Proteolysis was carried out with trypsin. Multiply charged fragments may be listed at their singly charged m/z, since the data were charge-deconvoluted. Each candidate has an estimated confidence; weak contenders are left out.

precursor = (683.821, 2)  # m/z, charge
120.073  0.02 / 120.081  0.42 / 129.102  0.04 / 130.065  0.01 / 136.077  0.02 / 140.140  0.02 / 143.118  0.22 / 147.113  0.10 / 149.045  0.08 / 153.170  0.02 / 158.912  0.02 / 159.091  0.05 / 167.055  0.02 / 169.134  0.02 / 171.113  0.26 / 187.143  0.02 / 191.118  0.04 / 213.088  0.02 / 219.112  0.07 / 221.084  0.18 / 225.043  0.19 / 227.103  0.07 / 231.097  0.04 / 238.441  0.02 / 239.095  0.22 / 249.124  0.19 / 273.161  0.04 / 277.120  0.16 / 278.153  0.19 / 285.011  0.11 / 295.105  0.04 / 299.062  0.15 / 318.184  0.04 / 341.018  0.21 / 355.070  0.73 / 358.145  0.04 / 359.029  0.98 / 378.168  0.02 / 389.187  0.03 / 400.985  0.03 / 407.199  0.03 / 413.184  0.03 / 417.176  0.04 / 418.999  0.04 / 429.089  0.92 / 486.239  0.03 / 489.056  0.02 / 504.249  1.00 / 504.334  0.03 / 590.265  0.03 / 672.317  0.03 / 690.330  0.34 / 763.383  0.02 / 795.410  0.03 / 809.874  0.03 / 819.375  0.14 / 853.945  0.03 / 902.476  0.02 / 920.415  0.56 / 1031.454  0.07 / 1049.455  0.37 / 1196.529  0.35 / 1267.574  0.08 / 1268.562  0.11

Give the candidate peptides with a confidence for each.
VAFETEWPEMK
Confidence: 0.99

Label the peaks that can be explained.
147.113 is y1, 278.153 is y2, 407.199 is y3, 504.249 is y4, 690.330 is y5, 819.375 is y6, 920.415 is y7, 1049.455 is y8, 1196.529 is y9, 1267.574 is y10, 171.113 is b2, 318.184 is b3, 129.102 is y1-H2O, 389.187 is y3-H2O, 486.239 is y4-H2O, 672.317 is y5-H2O, 1031.454 is y8-H2O, 590.265 is y9-NH3 2+, 143.118 is a2, 191.118 is int AF-CO, 213.088 is int ET-H2O, 219.112 is int AF, 227.103 is int PE, 231.097 is int ET, 249.124 is int FE-CO, 277.120 is int FE, 358.145 is int PEM, 378.168 is int FET, 413.184 is int EWP, 417.176 is int TEW, 120.081 is immonium F, 159.091 is immonium W

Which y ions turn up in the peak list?
y1, y2, y3, y4, y5, y6, y7, y8, y9 and y10.

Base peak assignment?
Ion: y4. m/z: 504.249. Corresponds to the last 4 residues (PEMK), charge 1+.